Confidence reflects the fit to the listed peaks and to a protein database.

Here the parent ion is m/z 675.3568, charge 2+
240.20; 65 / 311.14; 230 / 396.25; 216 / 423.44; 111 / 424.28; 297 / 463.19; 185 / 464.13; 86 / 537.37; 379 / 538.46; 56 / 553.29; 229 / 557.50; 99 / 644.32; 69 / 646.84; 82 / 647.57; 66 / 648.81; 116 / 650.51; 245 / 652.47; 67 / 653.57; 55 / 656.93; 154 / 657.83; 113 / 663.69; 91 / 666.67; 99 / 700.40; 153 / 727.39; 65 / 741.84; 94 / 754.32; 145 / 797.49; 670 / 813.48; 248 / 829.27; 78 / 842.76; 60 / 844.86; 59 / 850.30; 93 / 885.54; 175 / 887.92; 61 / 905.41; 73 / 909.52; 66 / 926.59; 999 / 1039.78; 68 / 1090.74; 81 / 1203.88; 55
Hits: {"[Gln->pyro-Glu]-QQAIEFINYLK": 0.99}
Modifications: cyclisation to pyroglutamate on the N-terminus
Molecular formula: C64H96N14O18
Error: -2.7 ppm
Bonds covered: 7 of 10
Measured neutral mass: 1348.699 Da
Peak annotations: 240.20: b2 | 311.14: b3 | 396.25: a4 | 423.44: y3 | 424.28: b4 | 537.37: y4 | 538.46: y4 M+1 | 553.29: b5 | 650.51: y5 | 666.67: prec-H2O^2 | 700.40: b6 | 797.49: y6 | 813.48: b7 | 926.59: y7 | 1039.78: y8

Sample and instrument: Sample origin: Bacillus subtilis subsp. subtilis str. 168. Sample conditions: strain: 168 trp+; material: cells (intracellular proteins); extract: Lys-C digest; method: LTQ Orbitrap Elite, CID. Ion dissociation was performed by CID. Fragments were measured at unit resolution, so match them within 0.5 m/z.